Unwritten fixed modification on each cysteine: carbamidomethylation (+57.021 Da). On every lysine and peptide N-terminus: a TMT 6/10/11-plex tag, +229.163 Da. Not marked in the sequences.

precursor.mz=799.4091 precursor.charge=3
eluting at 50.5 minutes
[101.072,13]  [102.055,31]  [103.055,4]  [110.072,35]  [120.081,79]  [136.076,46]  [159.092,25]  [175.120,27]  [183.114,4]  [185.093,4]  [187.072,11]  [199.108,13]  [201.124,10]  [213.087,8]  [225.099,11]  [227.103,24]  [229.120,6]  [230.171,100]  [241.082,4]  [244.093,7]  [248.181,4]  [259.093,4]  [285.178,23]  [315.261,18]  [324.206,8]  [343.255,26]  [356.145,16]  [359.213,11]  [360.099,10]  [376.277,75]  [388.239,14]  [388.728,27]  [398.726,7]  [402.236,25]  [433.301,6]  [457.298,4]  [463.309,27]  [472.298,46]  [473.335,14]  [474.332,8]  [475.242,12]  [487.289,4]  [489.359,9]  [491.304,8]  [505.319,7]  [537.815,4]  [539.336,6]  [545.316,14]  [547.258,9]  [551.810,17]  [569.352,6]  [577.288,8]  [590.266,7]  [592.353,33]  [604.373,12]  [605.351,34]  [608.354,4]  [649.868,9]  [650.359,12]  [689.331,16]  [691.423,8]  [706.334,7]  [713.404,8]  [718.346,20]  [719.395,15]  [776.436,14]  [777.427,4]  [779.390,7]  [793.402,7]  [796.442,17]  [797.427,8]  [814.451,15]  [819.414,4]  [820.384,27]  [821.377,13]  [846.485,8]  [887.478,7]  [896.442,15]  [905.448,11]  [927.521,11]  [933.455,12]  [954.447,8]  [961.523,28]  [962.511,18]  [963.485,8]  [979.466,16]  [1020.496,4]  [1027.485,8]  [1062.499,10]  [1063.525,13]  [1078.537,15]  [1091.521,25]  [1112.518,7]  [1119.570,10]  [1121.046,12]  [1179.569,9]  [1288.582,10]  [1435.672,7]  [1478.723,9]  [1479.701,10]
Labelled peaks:
101.072	imm(Q)
102.055	imm(E)
120.081	imm(F)
159.092	imm(W)
230.171	whole tag
315.261	a1+
324.206	y3++
343.255	b1+
376.277	y1+
388.728	y4++
491.304	y2+
605.351	b3+
793.402	precursor-H2O+++
896.442	y12++
961.523	b6+
1027.485	y14++
Putative peptide: IFDLQDWTQEDERDK - almost certain
PTMs: only the fixed ones | Chemical formula: C100[13C]8H164N24[15N]2O35 | Calculated mass: 2395.2061 Da | Explained intensity: 33% | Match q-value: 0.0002 | Species: Homo sapiens | Residues the ladder does not order: F2-D3, L4-D6, W7-D11

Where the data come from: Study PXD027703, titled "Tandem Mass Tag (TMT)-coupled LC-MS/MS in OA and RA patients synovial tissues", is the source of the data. The specimen is from Homo sapiens. Synovial tissue lysed in SDT buffer (SDS, Tris, DTT), trypsin digestion, TMT labelling, high pH reversed-phase fractionation into fractions, LC-MS/MS on Q Exactive. Sample details: run type: fraction series; material: synovial tissue; mixed groups: rheumatoid arthritis pools and osteoarthritis pools; extract: high pH reversed-phase peptide fraction. Digestion was done with trypsin. Instrument: Q Exactive; fragmentation: HCD.